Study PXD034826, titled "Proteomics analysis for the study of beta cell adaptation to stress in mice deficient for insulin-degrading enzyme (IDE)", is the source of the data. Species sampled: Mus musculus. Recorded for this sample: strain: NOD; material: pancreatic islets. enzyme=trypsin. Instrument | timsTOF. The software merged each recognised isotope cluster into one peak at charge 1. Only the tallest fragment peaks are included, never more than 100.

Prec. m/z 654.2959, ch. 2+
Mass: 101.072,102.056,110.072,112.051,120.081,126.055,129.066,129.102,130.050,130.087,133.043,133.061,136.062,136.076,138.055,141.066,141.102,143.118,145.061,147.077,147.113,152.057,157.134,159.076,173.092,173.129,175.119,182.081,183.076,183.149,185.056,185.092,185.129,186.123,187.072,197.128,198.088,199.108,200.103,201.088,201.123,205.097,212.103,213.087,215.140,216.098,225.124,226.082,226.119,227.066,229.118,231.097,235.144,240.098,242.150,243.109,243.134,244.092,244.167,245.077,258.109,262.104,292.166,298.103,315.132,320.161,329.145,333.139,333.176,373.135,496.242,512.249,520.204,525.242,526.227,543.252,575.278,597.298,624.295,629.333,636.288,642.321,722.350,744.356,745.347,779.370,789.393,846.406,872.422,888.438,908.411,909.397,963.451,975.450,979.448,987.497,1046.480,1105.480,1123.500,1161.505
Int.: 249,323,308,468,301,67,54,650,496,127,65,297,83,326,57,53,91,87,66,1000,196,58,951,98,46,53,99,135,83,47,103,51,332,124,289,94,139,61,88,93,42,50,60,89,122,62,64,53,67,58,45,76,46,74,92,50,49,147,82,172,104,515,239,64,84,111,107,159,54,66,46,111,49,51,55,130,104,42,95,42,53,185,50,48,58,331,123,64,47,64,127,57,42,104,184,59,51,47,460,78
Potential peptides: {"[Carbamidomethyl]-KQNDVFGEADQ": "60%", "K[Carbamidomethyl]QNDVFGEADQ": "15%", "anything else": "25%"}
Measured neutral mass: 1306.577 Da
Fragment matches (top candidate): Imm-Q (101.07), Imm-E (102.06), Imm-F (120.08), y1-H2O (129.07), y1-NH3 (130.05), y1 (147.08), b1 (186.12), int GEA-H2O (240.10), y2-H2O (244.09), y2-NH3 (245.08), int GEA (258.11), y2 (262.10), y3-H2O (315.13), int NDV (329.15), y3 (333.14), int GEAD (373.14), b4-H2O (525.24), b4-NH3 (526.23), b4 (543.25), b5 (642.32), b6 (789.39), b7 (846.41), b8 (975.45), b9 (1046.48), b10 (1161.51)